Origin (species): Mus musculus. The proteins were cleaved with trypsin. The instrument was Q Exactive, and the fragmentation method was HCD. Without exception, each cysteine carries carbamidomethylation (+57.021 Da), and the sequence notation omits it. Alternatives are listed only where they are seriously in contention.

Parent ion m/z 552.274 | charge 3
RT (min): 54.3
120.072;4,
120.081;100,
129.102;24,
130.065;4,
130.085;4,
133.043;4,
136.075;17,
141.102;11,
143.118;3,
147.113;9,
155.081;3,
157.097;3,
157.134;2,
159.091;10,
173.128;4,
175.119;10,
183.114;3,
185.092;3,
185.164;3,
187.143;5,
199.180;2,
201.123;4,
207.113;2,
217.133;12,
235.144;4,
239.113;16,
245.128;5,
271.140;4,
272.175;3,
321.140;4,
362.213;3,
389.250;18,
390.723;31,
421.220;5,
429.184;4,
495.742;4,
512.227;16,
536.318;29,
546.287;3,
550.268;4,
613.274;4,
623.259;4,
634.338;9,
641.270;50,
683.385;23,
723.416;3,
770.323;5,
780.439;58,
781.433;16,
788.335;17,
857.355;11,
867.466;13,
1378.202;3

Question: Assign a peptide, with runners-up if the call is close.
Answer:
1. HTICEFSPFFK(+114.04)K (99%)

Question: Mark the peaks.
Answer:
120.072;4 n/a,
120.081;100 imm(F),
129.102;24 y_1-H2O,
130.065;4 n/a,
130.085;4 y_1-NH3,
133.043;4 imm(C(cam)),
136.075;17 n/a,
141.102;11 n/a,
143.118;3 n/a,
147.113;9 y_1,
155.081;3 n/a,
157.097;3 internal-SP-CO,
157.134;2 n/a,
159.091;10 n/a,
173.128;4 n/a,
175.119;10 n/a,
183.114;3 n/a,
185.092;3 internal-SP,
185.164;3 n/a,
187.143;5 n/a,
199.180;2 n/a,
201.123;4 n/a,
207.113;2 n/a,
217.133;12 internal-PF-CO,
235.144;4 n/a,
239.113;16 b_2,
245.128;5 internal-PF,
271.140;4 n/a,
272.175;3 n/a,
321.140;4 b_5^2,
362.213;3 n/a,
389.250;18 y_2,
390.723;31 y_5^2,
421.220;5 n/a,
429.184;4 b_7-H2O^2,
495.742;4 n/a,
512.227;16 b_4,
536.318;29 y_3,
546.287;3 n/a,
550.268;4 n/a,
613.274;4 a_5,
623.259;4 b_5-H2O,
634.338;9 internal-PFFK(+114.04),
641.270;50 b_5,
683.385;23 y_4,
723.416;3 n/a,
770.323;5 b_6-H2O,
780.439;58 y_5,
781.433;16 n/a,
788.335;17 b_6,
857.355;11 b_7-H2O,
867.466;13 y_6,
1378.202;3 n/a

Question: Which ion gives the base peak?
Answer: The signal at m/z 120.081 is annotated imm(F): the immonium ion of phenylalanine.